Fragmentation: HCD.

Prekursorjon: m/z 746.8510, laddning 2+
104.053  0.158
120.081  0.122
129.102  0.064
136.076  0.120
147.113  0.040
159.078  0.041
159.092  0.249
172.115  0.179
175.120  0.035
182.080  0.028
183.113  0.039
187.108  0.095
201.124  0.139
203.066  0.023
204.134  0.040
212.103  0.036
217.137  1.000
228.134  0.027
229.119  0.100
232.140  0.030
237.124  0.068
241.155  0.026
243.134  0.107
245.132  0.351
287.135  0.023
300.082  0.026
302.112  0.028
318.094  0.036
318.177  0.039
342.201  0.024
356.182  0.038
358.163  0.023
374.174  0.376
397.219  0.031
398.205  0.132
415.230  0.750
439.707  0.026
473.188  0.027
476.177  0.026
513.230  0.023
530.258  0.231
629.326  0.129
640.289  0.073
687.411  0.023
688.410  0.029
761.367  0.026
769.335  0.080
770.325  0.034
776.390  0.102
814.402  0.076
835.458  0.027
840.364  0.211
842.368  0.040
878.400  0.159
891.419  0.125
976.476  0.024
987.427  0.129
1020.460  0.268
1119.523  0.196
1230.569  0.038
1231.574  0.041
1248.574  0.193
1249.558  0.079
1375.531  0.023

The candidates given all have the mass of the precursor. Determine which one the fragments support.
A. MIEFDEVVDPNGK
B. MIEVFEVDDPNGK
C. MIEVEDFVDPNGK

Choose C, MIEVEDFVDPNGK. For the b and y ions, the match counts are 10 for A, 10 for B and 13 for C.

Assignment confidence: confident, 99%
Peak annotations: 217.137 (a2) | 415.230 (y4) | 374.174 (b3) | 245.132 (b2) | 1020.460 (y9) | 530.258 (y5) | 1119.523 (y10) | 1248.574 (y11) | 104.053 (imm(M)) | 201.124 (int EV-CO) | 398.205 (y4-NH3) | 629.326 (y6) | 891.419 (y8) | 120.081 (imm(F)) | 243.134 (int IE) | 776.390 (y7) | 229.119 (int EV) | 187.108 (y2-NH3) | 129.102 (y1-H2O) | 1231.574 (y11-H2O+i) | 204.134 (y2) | 147.113 (y1) | 318.177 (y3) | 1230.569 (y11-H2O) | 212.103 (int PN) | 397.219 (y4-H2O) | 473.188 (int EVED) | 342.201 (int IEV) | 358.163 (int EVE) | 513.230 (y5-NH3)